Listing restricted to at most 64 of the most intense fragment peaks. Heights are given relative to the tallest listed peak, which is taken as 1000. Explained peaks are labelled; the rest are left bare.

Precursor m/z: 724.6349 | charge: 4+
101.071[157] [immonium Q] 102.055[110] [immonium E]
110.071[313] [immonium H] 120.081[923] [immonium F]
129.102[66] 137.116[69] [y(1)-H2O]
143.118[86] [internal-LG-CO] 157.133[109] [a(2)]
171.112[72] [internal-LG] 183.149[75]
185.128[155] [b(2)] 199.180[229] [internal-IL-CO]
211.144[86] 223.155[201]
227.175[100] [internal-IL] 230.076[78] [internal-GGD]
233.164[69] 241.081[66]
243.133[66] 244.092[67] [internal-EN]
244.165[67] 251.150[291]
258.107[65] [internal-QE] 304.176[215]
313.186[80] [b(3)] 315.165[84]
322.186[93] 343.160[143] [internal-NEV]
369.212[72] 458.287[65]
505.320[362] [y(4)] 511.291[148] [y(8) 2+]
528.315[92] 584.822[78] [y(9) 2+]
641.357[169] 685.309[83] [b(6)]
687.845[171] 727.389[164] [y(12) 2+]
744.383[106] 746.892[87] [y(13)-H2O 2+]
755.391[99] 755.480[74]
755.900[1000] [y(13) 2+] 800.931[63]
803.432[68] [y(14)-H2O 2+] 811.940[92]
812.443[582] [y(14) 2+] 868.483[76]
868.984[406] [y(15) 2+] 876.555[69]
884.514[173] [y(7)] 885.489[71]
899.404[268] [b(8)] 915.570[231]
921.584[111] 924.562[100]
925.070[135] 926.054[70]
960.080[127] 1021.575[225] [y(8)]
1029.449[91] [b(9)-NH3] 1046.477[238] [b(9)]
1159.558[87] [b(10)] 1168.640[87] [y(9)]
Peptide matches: {"LAQENEVDFILLGGDLFHENK[+8.0142]PSR[+10.0083]K[+8.0142]": "very strong"}
Formula: C110[13C]18H201N27[15N]8O40; Precursor mass error: -1.1 ppm; Cleavages seen: 13 of 24; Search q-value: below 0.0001; Protein: Double-strand break repair protein MRE11 (MRE11, P49959)

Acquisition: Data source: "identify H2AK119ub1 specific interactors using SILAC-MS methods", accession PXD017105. Organism(s): Homo sapiens. The study seeks nuclear proteins that bind specifically to nucleosomes carrying H2A lysine 119 monoubiquitination. Immobilised unmodified H2A or H2AK119ub1 mononucleosomes were incubated with SILAC light or heavy 293T nuclear extracts, and the pull-downs were combined and analysed in forward and label-swapped reverse experiments, each in duplicate. Sample details: strain: HEK293T; material: nuclear extract pull-down; extract: mononucleosome pull-down, in-gel digest; bait: H2AK119ub1 mononucleosome and unmodified H2A mononucleosome mixed. Proteolytic enzyme: trypsin. Mass spectrometer Q Exactive, fragmentation HCD.